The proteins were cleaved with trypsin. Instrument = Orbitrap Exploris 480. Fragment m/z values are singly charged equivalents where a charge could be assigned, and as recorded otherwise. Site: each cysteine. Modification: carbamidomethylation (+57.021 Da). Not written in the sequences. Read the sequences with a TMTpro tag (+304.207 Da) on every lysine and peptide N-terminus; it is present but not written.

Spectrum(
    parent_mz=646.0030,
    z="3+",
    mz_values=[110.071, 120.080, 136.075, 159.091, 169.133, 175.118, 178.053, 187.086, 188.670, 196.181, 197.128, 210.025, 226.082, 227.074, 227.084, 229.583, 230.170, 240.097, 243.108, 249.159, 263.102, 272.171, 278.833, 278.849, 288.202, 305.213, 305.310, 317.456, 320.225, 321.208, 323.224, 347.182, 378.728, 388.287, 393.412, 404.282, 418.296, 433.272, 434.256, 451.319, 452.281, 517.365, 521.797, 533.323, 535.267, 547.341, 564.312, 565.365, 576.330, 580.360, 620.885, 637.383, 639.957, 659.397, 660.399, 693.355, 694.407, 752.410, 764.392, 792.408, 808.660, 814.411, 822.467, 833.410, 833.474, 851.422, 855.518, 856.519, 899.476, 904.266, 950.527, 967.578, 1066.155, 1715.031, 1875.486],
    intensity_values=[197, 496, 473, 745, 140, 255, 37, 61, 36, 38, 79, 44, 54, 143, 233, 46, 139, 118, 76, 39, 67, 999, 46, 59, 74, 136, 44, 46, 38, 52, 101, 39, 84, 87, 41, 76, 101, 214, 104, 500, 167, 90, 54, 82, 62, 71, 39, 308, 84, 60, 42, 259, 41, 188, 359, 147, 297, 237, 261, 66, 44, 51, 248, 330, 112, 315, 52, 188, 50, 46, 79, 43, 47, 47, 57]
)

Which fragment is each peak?
120.080  immonium F
159.091  immonium W
305.213  intact tag
433.272  b1
451.319  y1
564.312  b2
580.360  y2
637.383  y3
693.355  b3
752.410  y4
764.392  b4
833.410  b5-H2O
851.422  b5
899.476  y5

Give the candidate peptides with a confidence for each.
QMEASWFDGEK, high

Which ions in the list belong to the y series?
y1, y2, y3, y4 and y5.